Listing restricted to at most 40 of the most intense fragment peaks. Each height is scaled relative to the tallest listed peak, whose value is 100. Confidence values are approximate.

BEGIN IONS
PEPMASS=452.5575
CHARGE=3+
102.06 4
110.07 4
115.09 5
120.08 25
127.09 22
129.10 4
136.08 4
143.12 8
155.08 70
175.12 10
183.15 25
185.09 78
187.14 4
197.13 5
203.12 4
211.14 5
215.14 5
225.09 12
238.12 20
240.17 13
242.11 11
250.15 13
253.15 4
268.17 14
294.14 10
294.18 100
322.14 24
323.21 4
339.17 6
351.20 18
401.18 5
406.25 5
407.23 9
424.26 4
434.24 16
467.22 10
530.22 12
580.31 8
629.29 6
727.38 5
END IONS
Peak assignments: 175.12 is y1 +R; 467.22 is y3 +YE; 580.31 is y4 +L; 727.38 is y5 +F; 401.18 is b3 +RED; 530.22 is b4 +E; 629.29 is b5 +V; 102.06 is imm. E; 120.08 is imm. F; 136.08 is imm. Y
Interpretation: REDEVFLYER
Estimated confidence: 90%
Competing matches: n/a
Modifications: none
Monoisotopic mass: 1354.6517 Da
Precursor mass error: -0.8 ppm
Share of listed intensity explained: 14%
Backbone bonds with an ion: 6 of 9
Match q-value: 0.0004
From protein: Protein YmaB (ymaB, P50619)
Protein's organism: Bacillus subtilis
Measured neutral mass: 1354.651 Da
Residues whose order the peaks leave open: R1-D3, Y8-E9

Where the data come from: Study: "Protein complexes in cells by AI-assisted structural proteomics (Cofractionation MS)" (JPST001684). Source organism: Bacillus subtilis subsp. subtilis str. 168. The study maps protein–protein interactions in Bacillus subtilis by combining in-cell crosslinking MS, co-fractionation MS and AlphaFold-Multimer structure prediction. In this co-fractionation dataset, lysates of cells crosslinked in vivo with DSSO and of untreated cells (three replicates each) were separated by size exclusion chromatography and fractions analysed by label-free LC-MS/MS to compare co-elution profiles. Sample details: strain: 168. Digestion of the proteins employed trypsin. Measurements were performed with Q Exactive as the instrument.